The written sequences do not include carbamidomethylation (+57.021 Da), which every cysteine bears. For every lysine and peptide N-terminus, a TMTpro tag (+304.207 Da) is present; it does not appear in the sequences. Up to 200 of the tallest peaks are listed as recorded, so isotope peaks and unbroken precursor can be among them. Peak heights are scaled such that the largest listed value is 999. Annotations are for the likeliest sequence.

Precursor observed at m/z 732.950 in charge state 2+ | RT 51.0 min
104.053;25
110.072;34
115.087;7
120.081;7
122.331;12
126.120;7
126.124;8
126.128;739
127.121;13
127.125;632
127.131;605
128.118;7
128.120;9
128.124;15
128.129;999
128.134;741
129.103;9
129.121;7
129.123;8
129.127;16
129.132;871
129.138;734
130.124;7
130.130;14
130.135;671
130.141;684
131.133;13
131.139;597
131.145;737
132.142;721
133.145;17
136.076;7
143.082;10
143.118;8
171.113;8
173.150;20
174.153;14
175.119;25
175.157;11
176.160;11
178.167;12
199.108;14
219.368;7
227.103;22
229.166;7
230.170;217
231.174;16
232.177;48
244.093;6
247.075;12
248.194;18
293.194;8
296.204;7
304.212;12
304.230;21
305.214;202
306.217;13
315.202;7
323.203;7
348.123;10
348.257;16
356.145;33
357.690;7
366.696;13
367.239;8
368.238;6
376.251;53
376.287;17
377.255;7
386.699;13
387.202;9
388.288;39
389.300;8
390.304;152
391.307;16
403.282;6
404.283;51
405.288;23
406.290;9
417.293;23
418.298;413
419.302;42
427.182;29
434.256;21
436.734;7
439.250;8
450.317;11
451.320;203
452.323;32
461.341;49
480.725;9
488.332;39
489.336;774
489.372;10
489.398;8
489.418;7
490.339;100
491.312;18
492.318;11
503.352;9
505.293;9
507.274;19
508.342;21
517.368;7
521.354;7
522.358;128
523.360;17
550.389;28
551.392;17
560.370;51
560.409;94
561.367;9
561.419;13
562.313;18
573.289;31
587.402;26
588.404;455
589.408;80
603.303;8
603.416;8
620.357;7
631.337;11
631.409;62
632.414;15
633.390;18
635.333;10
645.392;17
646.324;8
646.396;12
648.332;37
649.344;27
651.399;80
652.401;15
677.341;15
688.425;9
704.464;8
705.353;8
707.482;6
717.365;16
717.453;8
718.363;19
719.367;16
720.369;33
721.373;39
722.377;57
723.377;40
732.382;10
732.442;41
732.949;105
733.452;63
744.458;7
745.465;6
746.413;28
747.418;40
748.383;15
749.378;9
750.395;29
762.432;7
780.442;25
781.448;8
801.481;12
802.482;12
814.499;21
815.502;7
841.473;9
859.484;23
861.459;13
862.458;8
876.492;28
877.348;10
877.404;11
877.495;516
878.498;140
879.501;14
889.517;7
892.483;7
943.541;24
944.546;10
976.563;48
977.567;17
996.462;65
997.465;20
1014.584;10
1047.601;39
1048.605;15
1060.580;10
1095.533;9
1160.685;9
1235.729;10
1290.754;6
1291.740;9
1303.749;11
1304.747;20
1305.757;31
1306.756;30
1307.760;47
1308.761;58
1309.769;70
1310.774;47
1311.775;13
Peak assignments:
mz,ion
126.12,reporter
126.12,reporter
126.13,reporter
127.12,reporter
127.13,reporter
127.13,reporter
128.12,reporter
128.13,reporter
128.13,reporter
129.13,reporter
129.13,reporter
129.14,reporter
130.13,reporter
130.14,reporter
130.14,reporter
131.13,reporter
131.14,reporter
131.15,reporter
132.14,reporter
133.15,reporter
143.12,int. AV-28
171.11,int. AV
199.11,int. PE-28
227.10,int. PE
305.21,whole tag
306.22,whole tag isotope
356.15,int. PEE
390.30,a1
391.31,a1 isotope
418.30,b1
419.30,b1 isotope
427.18,int. PEEA
439.25,y5^2+
451.32,y1
452.32,y1 isotope
461.34,a2
489.34,b2
522.36,y2
523.36,y2 isotope
560.41,a3
588.40,b3
589.41,b3 isotope
633.39,y3-18
651.40,y3
652.40,y3 isotope
732.95,p^2+
733.45,p^2+ isotope
762.43,y4-18
780.44,y4
781.45,y4 isotope
814.50,b5
815.50,b5 isotope
859.48,y5-18
877.50,y5
878.50,y5 isotope
879.50,y5 2nd isotope
943.54,b6
944.55,b6 isotope
976.56,y6
977.57,y6 isotope
1014.58,b7
1047.60,y7
1048.61,y7 isotope
Top candidate: LAVPEEAK (confidence 0.99)
Mods: only the fixed ones
Elemental formula: C54[13C]14H115N11[15N]4O19
Calculated mass: 1463.8845 Da
Explained intensity: 82%
Bond coverage: 7 of 7
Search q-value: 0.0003
Residues whose order the peaks leave open: none

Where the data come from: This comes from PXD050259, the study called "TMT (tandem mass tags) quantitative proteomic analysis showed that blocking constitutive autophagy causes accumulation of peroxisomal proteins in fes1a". The sample under study is from Arabidopsis thaliana. Conditions of this sample: material: seedlings; medium: MS solid medium. Enzyme used for proteolysis: trypsin. Spectra were acquired by HCD fragmentation; the instrument was Q Exactive HF.